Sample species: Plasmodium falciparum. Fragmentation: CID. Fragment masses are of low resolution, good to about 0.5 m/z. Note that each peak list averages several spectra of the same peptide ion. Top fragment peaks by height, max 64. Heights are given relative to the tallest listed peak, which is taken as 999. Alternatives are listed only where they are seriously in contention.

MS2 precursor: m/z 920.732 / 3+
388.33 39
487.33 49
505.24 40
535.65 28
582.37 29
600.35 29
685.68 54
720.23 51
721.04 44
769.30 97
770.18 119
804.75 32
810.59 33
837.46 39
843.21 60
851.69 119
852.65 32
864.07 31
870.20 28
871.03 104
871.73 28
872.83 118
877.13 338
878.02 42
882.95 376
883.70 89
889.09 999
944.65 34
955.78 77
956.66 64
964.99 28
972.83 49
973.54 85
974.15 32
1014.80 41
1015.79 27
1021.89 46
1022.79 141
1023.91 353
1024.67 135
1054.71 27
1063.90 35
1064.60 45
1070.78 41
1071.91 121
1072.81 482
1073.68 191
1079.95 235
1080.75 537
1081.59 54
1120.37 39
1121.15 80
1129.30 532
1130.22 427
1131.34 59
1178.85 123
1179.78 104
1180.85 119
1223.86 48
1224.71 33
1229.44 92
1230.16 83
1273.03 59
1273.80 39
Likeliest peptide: C[+57.0215]GSTVITDQYVS[+79.9663]GQDNSEHVVQEK - 55%; alternatively C[+57.0215]GSTVITDQYVSGQDNS[+79.9663]EHVVQEK - 25%; alternatively C[+57.0215]GSTVIT[+79.9663]DQYVSGQDNSEHVVQEK - 5%
Too few site-determining ions to place the modification firmly.
From protein: DNA/RNA-binding protein ALBA1 (ALBA1, Q8IAX8)
Position in protein: 72-95
Protein's organism: Plasmodium falciparum
Peak assignments (first sequence): {"b5": 505.24, "y13 2+ or y14-H3PO4 2+": 769.30, "y18 2+": 1071.91, "b19 2+": 1079.95, "b20-H3PO4 2+": 1080.75, "b20 2+ or y20-H3PO4 2+": 1129.30, "b21 2+": 1178.85}